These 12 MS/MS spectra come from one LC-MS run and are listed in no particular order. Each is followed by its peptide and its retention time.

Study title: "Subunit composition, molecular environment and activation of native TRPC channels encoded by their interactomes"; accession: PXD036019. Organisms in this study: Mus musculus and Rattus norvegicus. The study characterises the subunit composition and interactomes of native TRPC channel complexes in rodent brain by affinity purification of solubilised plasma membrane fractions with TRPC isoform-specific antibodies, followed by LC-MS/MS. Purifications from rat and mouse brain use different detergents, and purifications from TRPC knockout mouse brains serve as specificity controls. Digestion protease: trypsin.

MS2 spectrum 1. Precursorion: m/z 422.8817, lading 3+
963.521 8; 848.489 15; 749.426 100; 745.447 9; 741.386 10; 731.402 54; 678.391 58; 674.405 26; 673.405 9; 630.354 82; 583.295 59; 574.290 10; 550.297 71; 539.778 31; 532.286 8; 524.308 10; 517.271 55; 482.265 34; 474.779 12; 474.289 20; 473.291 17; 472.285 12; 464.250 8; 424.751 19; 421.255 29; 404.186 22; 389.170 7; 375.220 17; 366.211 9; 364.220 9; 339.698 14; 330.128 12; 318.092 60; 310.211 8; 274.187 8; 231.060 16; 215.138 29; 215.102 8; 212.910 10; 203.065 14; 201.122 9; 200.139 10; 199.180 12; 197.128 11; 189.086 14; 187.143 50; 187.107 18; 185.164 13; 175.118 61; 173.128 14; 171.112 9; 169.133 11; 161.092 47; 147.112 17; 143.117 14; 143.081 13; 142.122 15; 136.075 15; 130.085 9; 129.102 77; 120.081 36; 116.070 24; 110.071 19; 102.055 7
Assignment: TSDDVAKEFVR
ID confidence: 0.99
Peak assignments: 102.055 Imm-E, 120.081 Imm-F, 143.117 VA-CO internal, 161.092 a(2), 171.112 VA internal, 175.118 y(1), 187.107 DV-CO internal, 189.086 b(2), 200.139 AK internal, 203.065 SD internal, 215.102 DV internal, 231.060 DD internal, 274.187 y(2), 318.092 SDD internal, 330.128 DDV internal, 339.698 y(5)^2+, 366.211 y(6)-H2O^2+, 375.220 y(6)^2+, 421.255 y(3), 424.751 y(7)^2+, 482.265 y(8)^2+, 532.286 y(4)-H2O, 539.778 y(9)^2+, 550.297 y(4), 574.290 y(10)-H2O^2+, 583.295 y(10)^2+, 678.391 y(5), 749.426 y(6), 848.489 y(7), 963.521 y(8)
tR = 42.0 min

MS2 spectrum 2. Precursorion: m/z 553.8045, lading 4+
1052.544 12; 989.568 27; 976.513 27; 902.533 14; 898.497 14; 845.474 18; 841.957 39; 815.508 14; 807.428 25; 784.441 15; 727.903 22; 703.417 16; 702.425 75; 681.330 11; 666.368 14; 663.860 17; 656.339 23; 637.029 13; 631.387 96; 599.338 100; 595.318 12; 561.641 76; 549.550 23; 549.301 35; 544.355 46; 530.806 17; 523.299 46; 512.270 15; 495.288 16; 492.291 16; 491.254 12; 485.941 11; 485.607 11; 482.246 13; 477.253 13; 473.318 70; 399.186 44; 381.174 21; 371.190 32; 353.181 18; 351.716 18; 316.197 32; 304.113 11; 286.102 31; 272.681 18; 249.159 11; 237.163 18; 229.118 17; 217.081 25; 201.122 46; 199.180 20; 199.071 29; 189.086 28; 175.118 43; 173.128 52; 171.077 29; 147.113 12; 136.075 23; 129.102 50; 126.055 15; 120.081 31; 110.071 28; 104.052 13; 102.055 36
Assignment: ESSLIDLKEHASSLASAGLKR
ID confidence: 0.99
Peak assignments: 102.055 a(1), 110.071 Imm-H, 173.128 SL-CO internal, 175.118 y(1), 189.086 a(2), 199.071 b(2)-H2O, 201.122 SL internal, 217.081 b(2), 229.118 ID internal, 237.163 y(4)^2+, 272.681 y(5)^2+, 286.102 b(3)-H2O, 304.113 b(3), 316.197 y(6)^2+, 351.716 y(7)^2+, 399.186 b(4)-H2O, 473.318 y(4), 485.607 y(14)^3+, 485.941 y(14)^3+ M+1, 495.288 y(10)^2+, 512.270 b(5)-H2O, 523.299 y(15)^3+, 530.806 y(11)^2+, 544.355 y(5), 549.301 prec-H2O^4+, 549.550 prec-NH3^4+, 561.641 y(16)^3+, 599.338 y(12)^2+, 631.387 y(6), 637.029 y(18)^3+, 663.860 y(13)^2+, 702.425 y(7), 703.417 y(7) M+1, 727.903 y(14)^2+, 784.441 y(15)^2+, 815.508 y(8), 841.957 y(16)^2+, 898.497 y(17)^2+, 902.533 y(9), 989.568 y(10)
tR = 56.6 min

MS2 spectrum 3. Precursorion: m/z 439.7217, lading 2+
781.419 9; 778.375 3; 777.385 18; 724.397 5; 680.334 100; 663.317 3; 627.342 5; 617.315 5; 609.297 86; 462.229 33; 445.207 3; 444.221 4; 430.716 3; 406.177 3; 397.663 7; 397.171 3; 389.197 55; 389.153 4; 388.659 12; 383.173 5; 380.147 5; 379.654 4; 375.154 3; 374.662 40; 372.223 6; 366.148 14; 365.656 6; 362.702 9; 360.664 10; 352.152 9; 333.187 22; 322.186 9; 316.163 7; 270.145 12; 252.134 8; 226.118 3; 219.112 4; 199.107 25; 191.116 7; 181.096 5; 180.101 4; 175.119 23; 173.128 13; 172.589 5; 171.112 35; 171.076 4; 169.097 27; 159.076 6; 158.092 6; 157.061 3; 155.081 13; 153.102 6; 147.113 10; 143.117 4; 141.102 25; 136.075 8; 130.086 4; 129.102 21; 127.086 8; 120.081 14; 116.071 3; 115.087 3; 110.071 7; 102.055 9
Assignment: TPAFESAR
ID confidence: 0.99
Peak assignments: 102.055 Imm-E, 120.081 Imm-F, 141.102 PA-CO internal, 158.092 y(1)-NH3, 159.076 SA internal, 169.097 PA internal, 171.112 a(2), 175.119 y(1), 181.096 b(2)-H2O, 191.116 AF-CO internal, 199.107 b(2), 219.112 AF internal, 252.134 b(3)-H2O, 270.145 b(3), 316.163 y(3)-NH3, 333.187 y(3), 389.197 y(7)^2+, 430.716 prec-H2O^2+, 444.221 y(4)-H2O, 445.207 y(4)-NH3, 462.229 y(4), 609.297 y(5), 680.334 y(6), 777.385 y(7), 778.375 y(7) M+1
tR = 29.9 min

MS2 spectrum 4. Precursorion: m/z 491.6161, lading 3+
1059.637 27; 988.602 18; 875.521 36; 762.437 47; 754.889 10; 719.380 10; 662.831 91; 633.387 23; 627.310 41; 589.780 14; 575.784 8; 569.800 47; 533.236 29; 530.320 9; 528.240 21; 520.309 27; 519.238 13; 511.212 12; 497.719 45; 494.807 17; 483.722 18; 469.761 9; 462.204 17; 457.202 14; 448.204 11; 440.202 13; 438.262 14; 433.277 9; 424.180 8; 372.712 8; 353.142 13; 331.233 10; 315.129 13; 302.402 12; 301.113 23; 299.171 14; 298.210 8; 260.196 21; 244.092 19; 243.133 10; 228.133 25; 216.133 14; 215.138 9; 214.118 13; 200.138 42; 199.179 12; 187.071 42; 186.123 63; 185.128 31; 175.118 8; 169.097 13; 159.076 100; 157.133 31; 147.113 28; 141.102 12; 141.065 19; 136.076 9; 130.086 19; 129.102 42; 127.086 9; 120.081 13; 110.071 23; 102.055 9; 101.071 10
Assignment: DANIALLELSASKK
ID confidence: 0.99
Peak assignments: 102.055 Imm-E, 129.102 y(1)-H2O, 130.086 y(1)-NH3, 147.113 y(1), 159.076 a(2), 187.071 b(2), 298.210 IAL internal, 299.171 ANI internal, 301.113 b(3), 372.712 y(7)-H2O^2+, 433.277 y(4), 438.262 y(8)^2+, 494.807 y(9)^2+, 520.309 y(5), 530.320 y(10)^2+, 633.387 y(6), 762.437 y(7), 875.521 y(8), 988.602 y(9), 1059.637 y(10)
tR = 58.1 min

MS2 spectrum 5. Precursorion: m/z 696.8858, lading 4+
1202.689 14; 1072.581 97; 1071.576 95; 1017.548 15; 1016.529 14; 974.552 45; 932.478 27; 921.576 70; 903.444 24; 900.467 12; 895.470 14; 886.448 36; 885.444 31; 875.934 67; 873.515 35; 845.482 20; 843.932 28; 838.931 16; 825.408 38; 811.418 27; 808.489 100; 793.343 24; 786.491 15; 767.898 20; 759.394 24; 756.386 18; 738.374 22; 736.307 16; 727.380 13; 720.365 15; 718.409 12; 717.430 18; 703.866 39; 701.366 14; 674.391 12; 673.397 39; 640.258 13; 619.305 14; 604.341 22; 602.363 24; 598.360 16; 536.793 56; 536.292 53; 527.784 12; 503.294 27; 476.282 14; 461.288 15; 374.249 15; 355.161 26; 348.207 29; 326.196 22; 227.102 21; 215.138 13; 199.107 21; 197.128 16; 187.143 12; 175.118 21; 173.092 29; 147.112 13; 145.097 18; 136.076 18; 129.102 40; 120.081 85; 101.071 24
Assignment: TAVKPTPIILTDQGM(ox)DLTSLAVEARK
ID confidence: 0.99
Peak assignments: 101.071 Imm-Q, 129.102 y(1)-H2O, 145.097 a(2), 147.112 y(1), 173.092 b(2), 187.143 LT-CO internal, 197.128 LT-H2O internal, 199.107 PT internal, 215.138 LT internal, 348.207 b(7)^2+, 374.249 y(3), 461.288 b(9)^2+, 503.294 y(4), 598.360 b(6), 602.363 y(5), 673.397 y(6), 674.391 y(6) M+1, 703.866 y(13)^2+, 718.409 b(14)^2+, 759.394 y(14)-NH3^2+, 767.898 y(14)^2+, 786.491 y(7), 808.489 b(8), 825.408 y(15)^2+, 843.932 y(16)-CH4SO^2+, 873.515 y(8), 875.934 y(16)^2+, 900.467 y(17)-CH4SO^2+, 921.576 b(9), 932.478 y(17)^2+, 974.552 y(9)
tR = 62.5 min

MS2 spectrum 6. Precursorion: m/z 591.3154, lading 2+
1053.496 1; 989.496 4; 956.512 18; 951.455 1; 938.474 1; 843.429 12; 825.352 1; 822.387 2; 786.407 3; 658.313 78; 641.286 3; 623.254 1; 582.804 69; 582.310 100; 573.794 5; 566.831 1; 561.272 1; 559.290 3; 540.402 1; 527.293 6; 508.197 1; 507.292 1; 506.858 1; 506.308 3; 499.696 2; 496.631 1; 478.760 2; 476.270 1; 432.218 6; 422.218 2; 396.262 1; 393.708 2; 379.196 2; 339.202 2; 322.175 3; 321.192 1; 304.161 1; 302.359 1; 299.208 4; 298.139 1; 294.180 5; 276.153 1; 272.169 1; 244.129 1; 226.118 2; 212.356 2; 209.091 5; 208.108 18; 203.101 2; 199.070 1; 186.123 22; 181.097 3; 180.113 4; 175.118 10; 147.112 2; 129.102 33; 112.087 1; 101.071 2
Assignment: QPLGKPEQER
ID confidence: 0.99
Peak assignments: 101.071 a(1), 112.087 Imm-R-NH3, 175.118 y(1), 186.123 GK internal, 208.108 b(2)-H2O, 209.091 b(2)-NH3, 226.118 b(2), 299.208 LGK internal, 304.161 y(2), 321.192 b(3)-H2O, 322.175 b(3)-NH3, 339.202 b(3), 379.196 b(4)-NH3, 393.708 y(6)^2+, 396.262 PLGK internal, 422.218 y(7)^2+, 432.218 y(3), 478.760 y(8)^2+, 506.308 b(5)-H2O, 507.292 b(5)-NH3, 582.310 prec-H2O^2+, 582.804 prec-NH3^2+, 641.286 y(5)-NH3, 658.313 y(5), 786.407 y(6), 843.429 y(7), 956.512 y(8), 989.496 b(9)-H2O
tR = 21.0 min

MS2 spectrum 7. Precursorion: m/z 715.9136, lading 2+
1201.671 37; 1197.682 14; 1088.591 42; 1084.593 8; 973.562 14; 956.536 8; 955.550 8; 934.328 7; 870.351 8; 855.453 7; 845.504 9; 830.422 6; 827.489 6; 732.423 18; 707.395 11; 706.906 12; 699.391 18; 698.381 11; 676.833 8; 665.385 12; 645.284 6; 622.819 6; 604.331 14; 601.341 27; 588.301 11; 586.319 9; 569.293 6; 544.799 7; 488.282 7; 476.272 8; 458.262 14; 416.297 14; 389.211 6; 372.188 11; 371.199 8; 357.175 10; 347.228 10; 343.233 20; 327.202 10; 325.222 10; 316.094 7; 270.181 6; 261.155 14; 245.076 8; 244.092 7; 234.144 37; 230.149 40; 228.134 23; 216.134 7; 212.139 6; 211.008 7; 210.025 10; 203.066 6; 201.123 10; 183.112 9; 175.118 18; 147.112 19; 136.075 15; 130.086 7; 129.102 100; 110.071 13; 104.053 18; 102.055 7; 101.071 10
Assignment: TKIDQLKQELSK
ID confidence: 0.99
Peak assignments: 101.071 Imm-Q, 102.055 Imm-E, 129.102 y(1)-H2O, 130.086 y(1)-NH3, 147.112 y(1), 183.112 LS-H2O internal, 201.123 LS internal, 212.139 b(2)-H2O, 216.134 y(2)-H2O, 230.149 b(2), 234.144 y(2), 244.092 DQ internal, 325.222 b(3)-H2O, 343.233 b(3), 347.228 y(3), 357.175 IDQ internal, 458.262 b(4), 476.272 y(4), 544.799 y(9)^2+, 569.293 b(5)-NH3, 586.319 b(5), 601.341 y(10)^2+, 604.331 y(5), 665.385 y(11)^2+, 699.391 b(6), 706.906 prec-H2O^2+, 707.395 prec-NH3^2+, 732.423 y(6), 827.489 b(7), 845.504 y(7), 955.550 b(8), 956.536 y(8)-NH3, 973.562 y(8), 1084.593 b(9), 1088.591 y(9), 1197.682 b(10), 1201.671 y(10)
tR = 43.4 min

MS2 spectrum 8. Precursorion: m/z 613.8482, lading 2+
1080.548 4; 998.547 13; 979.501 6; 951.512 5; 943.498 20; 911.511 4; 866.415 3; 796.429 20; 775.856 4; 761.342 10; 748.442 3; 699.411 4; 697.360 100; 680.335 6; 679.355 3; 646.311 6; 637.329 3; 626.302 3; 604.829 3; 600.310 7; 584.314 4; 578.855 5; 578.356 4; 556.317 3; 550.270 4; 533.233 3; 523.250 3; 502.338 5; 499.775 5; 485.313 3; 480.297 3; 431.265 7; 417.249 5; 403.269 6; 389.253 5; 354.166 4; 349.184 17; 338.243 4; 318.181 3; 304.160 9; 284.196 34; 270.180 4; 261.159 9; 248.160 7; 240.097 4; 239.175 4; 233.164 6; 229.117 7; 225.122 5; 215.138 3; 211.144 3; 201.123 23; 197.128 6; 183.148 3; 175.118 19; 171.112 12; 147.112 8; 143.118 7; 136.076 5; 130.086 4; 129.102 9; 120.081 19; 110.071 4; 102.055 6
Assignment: GLLFVPPNVDR
ID confidence: 0.99
Peak assignments: 120.081 Imm-F, 143.118 a(2), 171.112 b(2), 175.118 y(1), 197.128 VP internal, 233.164 LF-CO internal, 261.159 LF internal, 284.196 b(3), 349.184 y(6)^2+, 403.269 a(4), 431.265 b(4), 523.250 PPNVD internal, 600.310 y(5), 679.355 y(6)-H2O, 680.335 y(6)-NH3, 697.360 y(6), 796.429 y(7), 943.498 y(8)
tR = 64.0 min

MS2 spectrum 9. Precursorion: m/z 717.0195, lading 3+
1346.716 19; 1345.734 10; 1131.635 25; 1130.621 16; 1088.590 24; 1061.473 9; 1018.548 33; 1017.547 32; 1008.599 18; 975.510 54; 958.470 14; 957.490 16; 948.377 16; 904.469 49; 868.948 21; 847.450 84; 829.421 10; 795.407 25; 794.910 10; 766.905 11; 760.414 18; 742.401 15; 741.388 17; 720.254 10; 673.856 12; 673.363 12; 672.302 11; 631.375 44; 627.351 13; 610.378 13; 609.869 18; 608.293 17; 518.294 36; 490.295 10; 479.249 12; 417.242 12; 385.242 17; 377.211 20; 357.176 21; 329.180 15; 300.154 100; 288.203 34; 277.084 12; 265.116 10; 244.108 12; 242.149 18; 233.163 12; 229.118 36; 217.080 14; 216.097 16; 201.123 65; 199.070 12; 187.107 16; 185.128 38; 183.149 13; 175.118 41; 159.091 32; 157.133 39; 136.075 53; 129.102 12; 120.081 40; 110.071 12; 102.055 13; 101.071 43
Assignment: DLQWEM(ox)ELLQSELTELR
ID confidence: 0.99
Peak assignments: 101.071 Imm-Q, 102.055 Imm-E, 159.091 Imm-W, 175.118 y(1), 199.070 SE-H2O internal, 201.123 a(2), 216.097 QS internal, 217.080 SE internal, 229.118 b(2), 242.149 LQ internal, 277.084 EM(ox) internal, 288.203 y(2), 329.180 a(3), 357.176 b(3), 417.242 y(3), 479.249 y(8)-H2O^2+, 518.294 y(4), 631.375 y(5), 672.302 b(5), 742.401 y(6)-H2O, 760.414 y(6), 794.910 y(13)-H2O^2+, 847.450 y(7), 948.377 b(7), 957.490 y(8)-H2O, 958.470 y(8)-NH3, 975.510 y(8), 1061.473 b(8), 1088.590 y(9)
Another precursor seems to contribute: LADLFGWSQLIYNHITTR [z=3] - 185.128 b(2), 300.154 b(3), 377.211 y(3), 490.295 y(4), 627.351 y(5), 904.469 y(7), 1017.547 y(8), 1130.621 y(9), 1345.734 y(11)
tR = 79.2 min

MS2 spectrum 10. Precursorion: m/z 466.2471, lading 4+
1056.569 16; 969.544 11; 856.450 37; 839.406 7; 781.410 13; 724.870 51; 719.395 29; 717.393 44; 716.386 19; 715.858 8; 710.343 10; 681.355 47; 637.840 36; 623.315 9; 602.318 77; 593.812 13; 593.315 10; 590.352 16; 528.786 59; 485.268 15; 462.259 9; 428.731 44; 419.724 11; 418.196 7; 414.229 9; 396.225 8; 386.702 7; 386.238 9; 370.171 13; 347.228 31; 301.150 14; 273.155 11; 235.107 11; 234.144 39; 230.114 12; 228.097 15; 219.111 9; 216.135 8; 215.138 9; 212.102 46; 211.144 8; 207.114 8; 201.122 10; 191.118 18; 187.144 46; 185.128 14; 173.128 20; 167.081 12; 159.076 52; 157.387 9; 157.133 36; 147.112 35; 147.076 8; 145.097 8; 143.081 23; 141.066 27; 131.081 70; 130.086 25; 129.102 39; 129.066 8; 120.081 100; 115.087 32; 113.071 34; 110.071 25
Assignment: GTAALSSAFSLHEKDLSK
ID confidence: 0.99
Peak assignments: 110.071 Imm-H, 115.087 AA-CO internal, 120.081 Imm-F, 129.102 y(1)-H2O, 130.086 y(1)-NH3, 131.081 a(2), 141.066 b(2)-H2O, 143.081 AA internal, 147.112 y(1), 157.133 AL-CO internal, 159.076 b(2), 173.128 LS-CO internal, 185.128 AL internal, 191.118 AF-CO internal, 201.122 LS internal, 207.114 FS-CO internal, 212.102 b(3)-H2O, 216.135 y(2)-H2O, 219.111 AF internal, 230.114 b(3), 234.144 y(2), 235.107 FS internal, 273.155 a(4), 301.150 b(4), 347.228 y(3), 386.238 a(5), 396.225 b(5)-H2O, 414.229 b(5), 419.724 y(7)-H2O^2+, 428.731 y(7)^2+, 462.259 y(4), 485.268 y(8)^2+, 528.786 y(9)^2+, 590.352 y(5), 593.315 y(10)-H2O^2+, 593.812 y(10)-NH3^2+, 602.318 y(10)^2+, 637.840 y(11)^2+, 681.355 y(12)^2+, 715.858 y(13)-H2O^2+, 719.395 y(6), 724.870 y(13)^2+, 781.410 y(14)^2+, 856.450 y(7), 969.544 y(8), 1056.569 y(9)
tR = 49.5 min

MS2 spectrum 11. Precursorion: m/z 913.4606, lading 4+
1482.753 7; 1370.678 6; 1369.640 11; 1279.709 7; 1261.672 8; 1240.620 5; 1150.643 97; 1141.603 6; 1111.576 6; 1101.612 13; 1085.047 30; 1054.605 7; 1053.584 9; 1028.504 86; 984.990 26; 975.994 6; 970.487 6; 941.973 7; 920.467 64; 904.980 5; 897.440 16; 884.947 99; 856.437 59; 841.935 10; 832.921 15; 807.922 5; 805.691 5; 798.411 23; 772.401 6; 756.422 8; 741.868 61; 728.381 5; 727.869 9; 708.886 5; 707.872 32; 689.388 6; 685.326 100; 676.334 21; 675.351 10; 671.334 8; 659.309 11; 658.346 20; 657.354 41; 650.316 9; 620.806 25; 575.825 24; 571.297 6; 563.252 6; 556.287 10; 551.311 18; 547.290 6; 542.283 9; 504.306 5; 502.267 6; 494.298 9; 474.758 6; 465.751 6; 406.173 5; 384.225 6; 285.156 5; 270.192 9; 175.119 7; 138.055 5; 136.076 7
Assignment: RLPHNATTGYEELLSEAGPAEPTDSSGALQGGLRR
ID confidence: 0.99
Peak assignments: 136.076 Imm-Y, 175.119 y(1), 270.192 b(2), 465.751 b(9)-H2O^2+, 474.758 b(9)^2+, 504.306 b(4), 547.290 b(10)-H2O^2+, 551.311 y(11)^2+, 556.287 b(10)^2+, 571.297 y(17)^3+, 620.806 b(11)^2+, 676.334 b(12)-H2O^2+, 685.326 b(12)^2+, 689.388 b(6), 707.872 y(14)^2+, 741.868 b(13)^2+, 772.401 y(15)^2+, 798.411 b(14)^2+, 807.922 y(16)^2+, 832.921 b(15)-H2O^2+, 841.935 b(15)^2+, 856.437 y(17)^2+, 884.947 y(18)^2+, 897.440 b(16)-H2O^2+, 920.467 y(19)^2+, 941.973 b(17)^2+, 970.487 b(18)^2+, 975.994 y(20)-H2O^2+, 984.990 y(20)^2+, 1028.504 y(21)^2+, 1085.047 y(22)^2+, 1101.612 y(11), 1111.576 b(10), 1141.603 y(23)^2+, 1240.620 b(11), 1369.640 b(12), 1482.753 b(13)
tR = 59.0 min

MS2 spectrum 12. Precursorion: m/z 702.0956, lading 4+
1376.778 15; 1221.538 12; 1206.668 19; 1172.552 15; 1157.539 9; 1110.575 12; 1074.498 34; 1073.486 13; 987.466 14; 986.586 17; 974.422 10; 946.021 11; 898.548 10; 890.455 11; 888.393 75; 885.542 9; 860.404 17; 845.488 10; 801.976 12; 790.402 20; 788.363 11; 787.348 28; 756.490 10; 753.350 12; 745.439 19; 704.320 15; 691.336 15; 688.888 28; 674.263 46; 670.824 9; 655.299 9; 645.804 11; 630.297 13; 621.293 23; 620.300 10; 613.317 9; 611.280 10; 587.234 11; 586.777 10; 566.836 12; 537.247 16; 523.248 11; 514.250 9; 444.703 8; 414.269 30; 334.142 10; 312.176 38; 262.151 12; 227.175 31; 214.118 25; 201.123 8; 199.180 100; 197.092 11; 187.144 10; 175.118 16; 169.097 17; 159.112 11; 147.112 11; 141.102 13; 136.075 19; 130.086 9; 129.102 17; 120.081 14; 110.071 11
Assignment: LIPADNEKGFDVVSVM(ox)SVTLSC(cam)DHR
ID confidence: 0.99
Peak assignments: 110.071 Imm-H, 120.081 Imm-F, 141.102 PA-CO internal, 169.097 PA internal, 175.118 y(1), 199.180 a(2), 201.123 VT internal, 227.175 b(2), 312.176 y(2), 334.142 SVM(ox) internal, 444.703 y(7)^2+, 587.234 y(4), 611.280 y(10)^2+, 621.293 y(22)^4+, 655.299 PADNEK internal, 674.263 y(5), 704.320 y(12)^2+, 787.348 y(6), 788.363 y(6) M+1, 860.404 y(23)^3+, 888.393 y(7), 987.466 y(8), 1074.498 y(9), 1157.539 y(10)-CH4SO, 1221.538 y(10)
tR = 60.3 min